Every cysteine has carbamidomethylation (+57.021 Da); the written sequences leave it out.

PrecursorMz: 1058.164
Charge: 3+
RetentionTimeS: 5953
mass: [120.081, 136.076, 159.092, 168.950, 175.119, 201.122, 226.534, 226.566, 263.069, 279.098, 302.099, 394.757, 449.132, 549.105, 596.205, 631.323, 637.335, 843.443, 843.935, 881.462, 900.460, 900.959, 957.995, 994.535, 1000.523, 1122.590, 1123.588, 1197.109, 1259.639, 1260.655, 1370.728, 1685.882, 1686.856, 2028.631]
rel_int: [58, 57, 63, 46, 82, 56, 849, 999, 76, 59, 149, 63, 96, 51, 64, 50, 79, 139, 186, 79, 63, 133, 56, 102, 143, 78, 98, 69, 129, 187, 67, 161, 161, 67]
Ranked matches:
1. DADM[+15.9949]FWDYLSLNPESIHQIMILFSDR	0.90
Mods: oxidation on M4 | Molecular formula: C143H210N34O44S2 | Calculated monoisotopic mass: 3171.4682 Da | Share of listed intensity explained: 37% | Protein: Catalase (FOMPIDRAFT_1147363, S8E811) | Observed mass: 3171.470 Da | Residues whose order the peaks leave open: D1-D3, W6-L9, S10-L11, P13-I16, M20-I21, L22-D25
Ion assignments:
mz,ion
120.081,imm F
136.076,imm Y
159.092,imm W
175.119,y1
302.099,b3
449.132,b4
596.205,b5
637.335,y5
843.443,y14^2
881.462,y7
900.460,y15^2
900.959,y15^2 isotope
994.535,y8
1000.523,y17^2
1122.590,y9
1123.588,y9 isotope
1259.639,y10
1685.882,y14

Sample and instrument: Species of origin: Fomitopsis pinicola. Digestion protease: trypsin. Mass spectrometer used: Orbitrap Exploris 480.